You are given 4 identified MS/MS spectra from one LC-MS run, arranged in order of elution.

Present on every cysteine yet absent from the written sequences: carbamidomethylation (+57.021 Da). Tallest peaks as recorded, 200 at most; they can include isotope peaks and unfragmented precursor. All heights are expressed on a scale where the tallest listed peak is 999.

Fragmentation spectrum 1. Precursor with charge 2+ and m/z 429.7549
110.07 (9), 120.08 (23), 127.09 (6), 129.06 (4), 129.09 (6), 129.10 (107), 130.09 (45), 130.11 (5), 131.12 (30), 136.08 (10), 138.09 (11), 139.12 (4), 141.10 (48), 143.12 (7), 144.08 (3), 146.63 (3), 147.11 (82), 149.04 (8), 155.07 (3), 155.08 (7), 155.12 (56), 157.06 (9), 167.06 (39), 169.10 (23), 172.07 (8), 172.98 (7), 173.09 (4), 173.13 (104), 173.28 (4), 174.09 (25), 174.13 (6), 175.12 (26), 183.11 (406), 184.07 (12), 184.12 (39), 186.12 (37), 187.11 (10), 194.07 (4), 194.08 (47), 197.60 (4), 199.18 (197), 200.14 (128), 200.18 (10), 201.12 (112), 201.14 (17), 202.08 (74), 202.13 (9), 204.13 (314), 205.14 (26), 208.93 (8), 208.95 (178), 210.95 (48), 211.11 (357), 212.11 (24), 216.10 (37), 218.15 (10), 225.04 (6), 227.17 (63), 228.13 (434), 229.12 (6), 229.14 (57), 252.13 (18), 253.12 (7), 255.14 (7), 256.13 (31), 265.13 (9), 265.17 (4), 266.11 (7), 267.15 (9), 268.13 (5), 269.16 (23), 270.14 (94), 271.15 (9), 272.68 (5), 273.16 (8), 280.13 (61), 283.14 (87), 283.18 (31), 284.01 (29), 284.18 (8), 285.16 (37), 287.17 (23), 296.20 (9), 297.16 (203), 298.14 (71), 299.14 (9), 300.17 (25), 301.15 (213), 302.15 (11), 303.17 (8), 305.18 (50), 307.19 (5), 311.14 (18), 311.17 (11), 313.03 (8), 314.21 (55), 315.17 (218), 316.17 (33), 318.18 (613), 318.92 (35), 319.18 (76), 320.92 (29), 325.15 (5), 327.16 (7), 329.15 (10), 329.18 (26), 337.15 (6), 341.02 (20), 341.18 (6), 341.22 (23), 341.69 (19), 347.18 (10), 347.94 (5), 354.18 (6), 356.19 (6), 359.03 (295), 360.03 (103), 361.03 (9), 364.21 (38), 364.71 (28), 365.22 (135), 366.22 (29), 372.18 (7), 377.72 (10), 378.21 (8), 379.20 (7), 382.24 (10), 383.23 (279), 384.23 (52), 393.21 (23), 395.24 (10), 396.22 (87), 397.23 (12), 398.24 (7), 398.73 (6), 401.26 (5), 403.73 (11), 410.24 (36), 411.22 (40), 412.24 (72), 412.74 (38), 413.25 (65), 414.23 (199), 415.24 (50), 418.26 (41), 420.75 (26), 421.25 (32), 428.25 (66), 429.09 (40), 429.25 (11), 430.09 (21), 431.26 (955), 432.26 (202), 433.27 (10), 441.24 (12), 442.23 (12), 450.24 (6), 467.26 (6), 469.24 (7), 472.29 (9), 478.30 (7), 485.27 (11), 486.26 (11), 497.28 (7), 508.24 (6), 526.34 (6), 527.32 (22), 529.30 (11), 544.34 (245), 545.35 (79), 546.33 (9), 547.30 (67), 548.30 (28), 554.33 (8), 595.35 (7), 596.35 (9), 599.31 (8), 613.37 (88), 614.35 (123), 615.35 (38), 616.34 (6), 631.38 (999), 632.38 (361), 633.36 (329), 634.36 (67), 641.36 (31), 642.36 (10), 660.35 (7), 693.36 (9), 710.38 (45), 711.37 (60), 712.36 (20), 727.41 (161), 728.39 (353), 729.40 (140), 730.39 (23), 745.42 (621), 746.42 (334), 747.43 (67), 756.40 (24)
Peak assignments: 631.38 = y6, 745.42 = y7, 318.18 = y3, 228.13 = b2, 183.11 = int SI-H2O, 632.38 = y6 isotope, 211.11 = b2-NH3, 728.39 = y7-NH3, 746.42 = y7 isotope, 204.13 = y2, 544.34 = y5, 315.17 = b3, 301.15 = y3-NH3, 297.16 = b3-H2O, 414.23 = y4-NH3, 199.18 = int IL-CO, 727.41 = y7-H2O, 729.40 = y7-NH3 isotope, 200.14 = a2, 614.35 = y6-NH3, 201.12 = int SI, 129.10 = y1-H2O, 173.13 = int SI-CO, 613.37 = y6-H2O, 147.11 = y1, 545.35 = y5 isotope, 319.18 = y3 isotope, 202.08 = int NS, 298.14 = b3-NH3, 747.43 = y7 2nd isotope, 428.25 = int NSIL, 413.25 = y4-H2O, 227.17 = int IL, 229.14 = b2 isotope, 314.21 = int SIL, 415.24 = y4-NH3 isotope, 130.09 = y1-NH3, 411.22 = b4-NH3, 184.12 = int SI-H2O isotope, 364.21 = y7-H2O++, 285.16 = int LNG, 186.12 = y2-H2O, 410.24 = b4-H2O, 316.17 = b3 isotope, 364.71 = y7-H2O++ isotope, 420.75 = parent-H2O++, 205.14 = y2 isotope, 300.17 = y3-H2O, 174.09 = int NS-CO, 730.39 = y7-NH3 2nd isotope, 287.17 = a3, 341.22 = int ILN, 527.32 = y5-NH3, 201.14 = a2 isotope, 184.07 = int NS-H2O, 302.15 = y3-NH3 isotope, 200.18 = int IL-CO isotope, 187.11 = y2-NH3, 202.13 = int SI isotope, 299.14 = b3-NH3 isotope, 296.20 = int SIL-H2O, 172.07 = int NG, 174.13 = int SI-CO isotope, 272.68 = y5++, 130.11 = y1-H2O isotope, 307.19 = y6-H2O++, 144.08 = int NG-CO
Proposed peptide: LNSILNGK
Conf.: very high
Runners-up: n/a
Formula: C37H67N11O12
Residues the ladder does not order: none

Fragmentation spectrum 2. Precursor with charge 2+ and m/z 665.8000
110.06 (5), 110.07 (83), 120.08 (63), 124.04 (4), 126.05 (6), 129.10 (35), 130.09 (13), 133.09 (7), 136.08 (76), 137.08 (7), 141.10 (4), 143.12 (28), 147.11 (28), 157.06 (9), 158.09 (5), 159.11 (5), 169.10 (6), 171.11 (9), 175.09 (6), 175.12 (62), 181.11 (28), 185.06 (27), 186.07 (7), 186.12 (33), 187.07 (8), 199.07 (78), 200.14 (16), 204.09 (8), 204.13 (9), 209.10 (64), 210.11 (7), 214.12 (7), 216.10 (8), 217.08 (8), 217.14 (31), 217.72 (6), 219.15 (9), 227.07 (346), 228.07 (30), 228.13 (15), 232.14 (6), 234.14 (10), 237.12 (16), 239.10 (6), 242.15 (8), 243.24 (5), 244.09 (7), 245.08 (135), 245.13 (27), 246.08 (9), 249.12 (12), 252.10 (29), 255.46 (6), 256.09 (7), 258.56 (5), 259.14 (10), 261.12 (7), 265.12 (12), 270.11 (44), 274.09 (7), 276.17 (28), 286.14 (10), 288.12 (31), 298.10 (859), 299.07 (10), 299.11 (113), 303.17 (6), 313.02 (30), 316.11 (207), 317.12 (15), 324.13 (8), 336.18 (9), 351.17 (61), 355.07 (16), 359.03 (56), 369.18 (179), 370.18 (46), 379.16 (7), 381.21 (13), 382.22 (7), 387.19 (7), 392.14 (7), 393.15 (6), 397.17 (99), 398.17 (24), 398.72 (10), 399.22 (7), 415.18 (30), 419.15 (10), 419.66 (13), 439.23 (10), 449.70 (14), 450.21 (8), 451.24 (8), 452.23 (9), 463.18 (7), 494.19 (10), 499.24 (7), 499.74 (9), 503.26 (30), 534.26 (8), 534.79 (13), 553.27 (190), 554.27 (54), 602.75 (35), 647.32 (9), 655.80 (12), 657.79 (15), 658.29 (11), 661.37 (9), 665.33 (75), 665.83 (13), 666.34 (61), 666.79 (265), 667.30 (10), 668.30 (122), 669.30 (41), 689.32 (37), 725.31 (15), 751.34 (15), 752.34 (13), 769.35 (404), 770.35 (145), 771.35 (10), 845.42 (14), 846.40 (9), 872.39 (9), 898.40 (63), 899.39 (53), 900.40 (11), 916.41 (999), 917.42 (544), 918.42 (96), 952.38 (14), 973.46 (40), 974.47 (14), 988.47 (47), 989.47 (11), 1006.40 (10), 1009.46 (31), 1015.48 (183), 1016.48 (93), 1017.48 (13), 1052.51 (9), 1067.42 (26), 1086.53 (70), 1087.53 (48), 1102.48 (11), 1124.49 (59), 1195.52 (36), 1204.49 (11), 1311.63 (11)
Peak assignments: 916.41 = y7, 298.10 = b3-H2O, 917.42 = y7 isotope, 769.35 = y6, 227.07 = b2-H2O, 316.11 = b3, 553.27 = y4, 1015.48 = y8, 770.35 = y6 isotope, 245.08 = b2, 668.30 = y5, 299.11 = b3-H2O isotope, 397.17 = b4-H2O, 918.42 = y7 2nd isotope, 1016.48 = y8 isotope, 136.08 = immonium Y, 1086.53 = y9, 120.08 = immonium F, 898.40 = y7-H2O, 175.12 = y1, 554.27 = y4 isotope, 1087.53 = y9 isotope, 669.30 = y5 isotope, 288.12 = a3, 228.07 = b2-H2O isotope, 415.18 = b4, 143.12 = int AV-CO, 276.17 = y2, 398.17 = b4-H2O isotope, 237.12 = int YT-CO, 317.12 = b3 isotope, 751.34 = y6-H2O, 449.70 = y7-H2O++, 1017.48 = y8 2nd isotope, 249.12 = int FT, 265.12 = int YT, 439.23 = y3, 259.14 = y2-NH3, 771.35 = y6 2nd isotope, 286.14 = int DAV, 494.19 = int TDNY, 171.11 = int AV, 246.08 = b2 isotope, 217.08 = a2, 187.07 = int DA, 450.21 = y7-H2O++ isotope, 499.24 = y8-H2O++, 379.16 = int NYT, 137.08 = immonium Y isotope, 158.09 = y1-NH3
Proposed peptide: [Acetyl]-SDAVFTDNYTR
Conf.: very high
Runners-up: n/a
Formula: C57H83N15O22
Residues the ladder does not order: S1-D2

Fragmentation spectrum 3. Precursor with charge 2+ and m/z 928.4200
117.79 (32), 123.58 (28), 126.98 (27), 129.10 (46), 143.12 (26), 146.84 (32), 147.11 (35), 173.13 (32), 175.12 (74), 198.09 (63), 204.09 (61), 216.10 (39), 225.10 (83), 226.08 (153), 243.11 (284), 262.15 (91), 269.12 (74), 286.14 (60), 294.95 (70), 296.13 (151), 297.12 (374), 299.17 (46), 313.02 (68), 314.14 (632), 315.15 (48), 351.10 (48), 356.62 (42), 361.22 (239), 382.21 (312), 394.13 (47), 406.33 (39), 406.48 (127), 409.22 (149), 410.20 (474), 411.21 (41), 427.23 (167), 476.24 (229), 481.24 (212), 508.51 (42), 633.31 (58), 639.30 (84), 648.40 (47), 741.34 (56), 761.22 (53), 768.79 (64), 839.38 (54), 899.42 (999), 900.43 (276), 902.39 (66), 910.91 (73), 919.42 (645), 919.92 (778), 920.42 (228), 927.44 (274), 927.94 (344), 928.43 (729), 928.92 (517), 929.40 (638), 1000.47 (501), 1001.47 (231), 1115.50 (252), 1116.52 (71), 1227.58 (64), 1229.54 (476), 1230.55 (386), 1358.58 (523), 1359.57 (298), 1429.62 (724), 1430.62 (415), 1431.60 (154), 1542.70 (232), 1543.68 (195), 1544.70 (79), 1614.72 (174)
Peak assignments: 899.42 = y7, 919.92 = parent-H2O++ isotope, 928.43 = parent++, 1429.62 = y12, 919.42 = parent-H2O++, 314.14 = b3, 1358.58 = y11, 928.92 = parent++ isotope, 1000.47 = y8, 1229.54 = y10, 410.20 = b4-NH3, 1430.62 = y12 isotope, 1230.55 = y10 isotope, 297.12 = b3-NH3, 1359.57 = y11 isotope, 243.11 = b2, 900.43 = y7 isotope, 1115.50 = y9, 361.22 = y3, 1542.70 = y13, 1001.47 = y8 isotope, 476.24 = y4, 920.42 = parent-H2O++ 2nd isotope, 481.24 = b5-NH3, 427.23 = b4, 226.08 = b2-NH3, 296.13 = b3-H2O, 409.22 = b4-H2O, 262.15 = y2, 639.30 = y5, 225.10 = b2-H2O, 175.12 = y1, 741.34 = b7, 315.15 = b3 isotope, 299.17 = int NAL, 411.21 = b4-NH3 isotope
Proposed peptide: QNALAENDTPYYDVSR
Conf.: high
Runners-up: n/a
Formula: C79H118N22O30
Residues the ladder does not order: Q1-N2, P10-Y11

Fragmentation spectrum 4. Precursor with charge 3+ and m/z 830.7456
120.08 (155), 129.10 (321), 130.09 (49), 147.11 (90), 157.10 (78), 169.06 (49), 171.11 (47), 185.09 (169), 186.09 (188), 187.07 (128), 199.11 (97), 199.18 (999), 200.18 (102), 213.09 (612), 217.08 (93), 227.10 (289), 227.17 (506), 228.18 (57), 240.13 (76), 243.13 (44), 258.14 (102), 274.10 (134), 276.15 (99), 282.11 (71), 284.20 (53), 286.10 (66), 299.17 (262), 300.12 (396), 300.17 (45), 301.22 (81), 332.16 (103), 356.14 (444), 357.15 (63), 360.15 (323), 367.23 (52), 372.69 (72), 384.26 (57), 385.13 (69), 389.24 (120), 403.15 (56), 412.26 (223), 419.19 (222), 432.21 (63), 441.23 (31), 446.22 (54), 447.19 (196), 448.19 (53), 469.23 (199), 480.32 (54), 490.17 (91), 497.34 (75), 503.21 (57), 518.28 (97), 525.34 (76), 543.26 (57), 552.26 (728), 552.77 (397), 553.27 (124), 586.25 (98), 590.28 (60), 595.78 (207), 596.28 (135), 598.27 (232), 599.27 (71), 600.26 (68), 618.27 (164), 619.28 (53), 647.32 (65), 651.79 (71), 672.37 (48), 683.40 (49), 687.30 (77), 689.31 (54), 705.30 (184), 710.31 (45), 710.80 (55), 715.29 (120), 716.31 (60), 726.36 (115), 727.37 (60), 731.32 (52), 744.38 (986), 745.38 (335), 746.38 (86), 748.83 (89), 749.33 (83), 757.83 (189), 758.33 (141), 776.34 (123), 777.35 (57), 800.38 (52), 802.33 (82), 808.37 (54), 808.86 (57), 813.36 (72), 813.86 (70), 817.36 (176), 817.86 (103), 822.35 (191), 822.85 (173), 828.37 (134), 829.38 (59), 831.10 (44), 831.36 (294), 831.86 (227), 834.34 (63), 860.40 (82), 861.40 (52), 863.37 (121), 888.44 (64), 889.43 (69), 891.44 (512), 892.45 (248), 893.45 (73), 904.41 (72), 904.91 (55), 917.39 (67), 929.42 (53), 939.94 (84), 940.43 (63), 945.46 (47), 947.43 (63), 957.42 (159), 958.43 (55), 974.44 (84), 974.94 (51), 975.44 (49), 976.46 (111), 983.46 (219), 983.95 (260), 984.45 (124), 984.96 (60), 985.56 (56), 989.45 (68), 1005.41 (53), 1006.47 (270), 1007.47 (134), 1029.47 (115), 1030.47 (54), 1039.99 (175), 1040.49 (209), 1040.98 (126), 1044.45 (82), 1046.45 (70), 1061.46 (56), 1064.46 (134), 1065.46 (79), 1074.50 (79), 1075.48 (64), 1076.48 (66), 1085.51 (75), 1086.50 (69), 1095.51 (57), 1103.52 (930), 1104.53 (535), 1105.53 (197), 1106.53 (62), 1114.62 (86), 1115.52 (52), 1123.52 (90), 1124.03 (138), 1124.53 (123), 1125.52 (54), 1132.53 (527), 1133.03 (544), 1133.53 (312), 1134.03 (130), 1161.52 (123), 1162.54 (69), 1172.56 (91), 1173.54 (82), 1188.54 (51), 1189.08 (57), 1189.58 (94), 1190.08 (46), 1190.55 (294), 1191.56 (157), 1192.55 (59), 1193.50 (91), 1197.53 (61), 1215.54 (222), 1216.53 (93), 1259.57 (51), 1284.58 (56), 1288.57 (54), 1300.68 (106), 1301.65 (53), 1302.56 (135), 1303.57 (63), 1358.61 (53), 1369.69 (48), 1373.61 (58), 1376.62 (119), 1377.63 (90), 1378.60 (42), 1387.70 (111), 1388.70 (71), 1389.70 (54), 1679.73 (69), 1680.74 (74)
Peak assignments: 744.38 = y6, 1103.52 = y9, 552.26 = y9++, 1104.53 = y9 isotope, 891.44 = y7, 356.14 = int PEE, 552.77 = y9++ isotope, 300.12 = int SPD, 745.38 = y6 isotope, 360.15 = int PDF, 129.10 = y1-H2O, 1190.55 = y10, 1006.47 = y8, 892.45 = y7 isotope, 598.27 = int PEELE, 595.78 = y10++, 469.23 = int PEEL, 1105.53 = y9 2nd isotope, 447.19 = int SPDF, 1191.56 = y10 isotope, 120.08 = immonium F, 1302.56 = y11-NH3, 596.28 = y10++ isotope, 1007.47 = y8 isotope, 274.10 = int SEG, 553.27 = y9++ 2nd isotope, 389.24 = y3, 715.29 = int PDFPEE, 1376.62 = y12, 726.36 = y6-H2O, 258.14 = y2-H2O, 276.15 = y2, 586.25 = int PDFPE, 518.28 = y4, 1172.56 = b21++, 147.11 = y1, 1377.63 = y12 isotope, 746.38 = y6 2nd isotope, 1085.51 = y9-H2O, 1680.74 = y15 isotope, 893.45 = y7 2nd isotope, 372.69 = y6++, 651.79 = y11-NH3++, 282.11 = int SPD-H2O, 599.27 = int PEELE isotope, 1679.73 = y15, 989.45 = y8-NH3, 647.32 = y5, 1303.57 = y11-NH3 isotope, 357.15 = int PEE isotope, 1106.53 = y9 3rd isotope, 727.37 = y6-H2O isotope, 503.21 = int FPEE, 543.26 = y9-H2O++, 403.15 = int SEGE, 446.22 = y7++, 1358.61 = y12-H2O, 448.19 = int SPDF isotope, 800.38 = b15++, 130.09 = y1-NH3, 243.13 = b2
Proposed peptide: [Acetyl]-SILNGKRSSEGESPDFPEELEK
Conf.: high
Runners-up: n/a
Formula: C106H168N28O41
Residues the ladder does not order: S1-I2, L3-R7, S8-E10, G11-E12

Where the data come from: Derived from Homo sapiens. How were the ions fragmented? By HCD.